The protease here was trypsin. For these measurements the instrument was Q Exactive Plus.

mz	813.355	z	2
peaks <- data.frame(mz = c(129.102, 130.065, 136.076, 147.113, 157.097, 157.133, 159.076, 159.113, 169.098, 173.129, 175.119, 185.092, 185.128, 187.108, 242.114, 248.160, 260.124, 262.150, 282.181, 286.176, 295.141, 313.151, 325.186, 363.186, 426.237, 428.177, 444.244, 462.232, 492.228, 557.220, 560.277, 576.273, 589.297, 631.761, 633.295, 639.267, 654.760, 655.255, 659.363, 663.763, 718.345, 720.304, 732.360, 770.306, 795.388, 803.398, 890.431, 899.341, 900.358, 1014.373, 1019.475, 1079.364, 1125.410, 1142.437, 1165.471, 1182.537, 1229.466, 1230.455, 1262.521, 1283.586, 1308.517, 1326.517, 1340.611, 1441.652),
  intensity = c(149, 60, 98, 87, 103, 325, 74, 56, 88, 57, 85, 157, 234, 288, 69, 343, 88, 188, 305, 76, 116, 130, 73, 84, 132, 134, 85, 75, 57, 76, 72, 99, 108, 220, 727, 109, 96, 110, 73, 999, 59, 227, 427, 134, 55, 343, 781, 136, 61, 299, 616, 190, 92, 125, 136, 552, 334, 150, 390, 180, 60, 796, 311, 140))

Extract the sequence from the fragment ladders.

Neutral precursor mass: 1624.695 Da, from m/z 813.355 at charge 2+.

Stepping through the y ions from the C-terminus, beginning from water plus a proton (19.018):
y1 147.113: +128.095 = K
y2 248.160: +101.047 = T
y3 363.186: +115.026 = D
y4 492.228: +129.042 = E
y5 639.267: +147.039 = M(+15.99)
y6 770.306: +131.039 = M
y7 899.341: +129.035 = E
y8 1014.373: +115.032 = D
y9 1142.437: +128.064 = Q
y10 1229.466: +87.029 = S
y11 1326.517: +97.051 = P
Step from the last y ion to MH+: 299.19 = a gap that this step does not resolve

These singly charged ions give only part of the sequence: {299.19}PSQDEMM[Oxidation]EDTK.

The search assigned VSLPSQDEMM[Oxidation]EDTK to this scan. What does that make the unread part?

VSL weighs 299.185, for the gap of 299.19.
Total: 1624.696 Da calculated, 1624.695 Da from the precursor.

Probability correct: 95%
What each peak is:
  147.11 y1
  248.16 y2
  363.19 y3
  492.23 y4
  639.27 y5
  770.31 y6
  899.34 y7
  1014.37 y8
  1142.44 y9
  1229.47 y10
  1326.52 y11
  663.76 y11 2+
  720.30 y12 2+
  187.11 b2
  129.10 y1-H2O
  1125.41 y9-NH3
  1165.47 y10-CH4SO
  1262.52 y11-CH4SO
  1308.52 y11-H2O
  631.76 y11-CH4SO 2+
  654.76 y11-H2O 2+
  655.26 y11-NH3 2+
  169.10 b2-H2O
  282.18 b3-H2O
  159.11 a2
  295.14 int. PSQ-H2O
  313.15 int. PSQ
  426.24 int. LPSQ
  428.18 int. PSQD
  557.22 int. PSQDE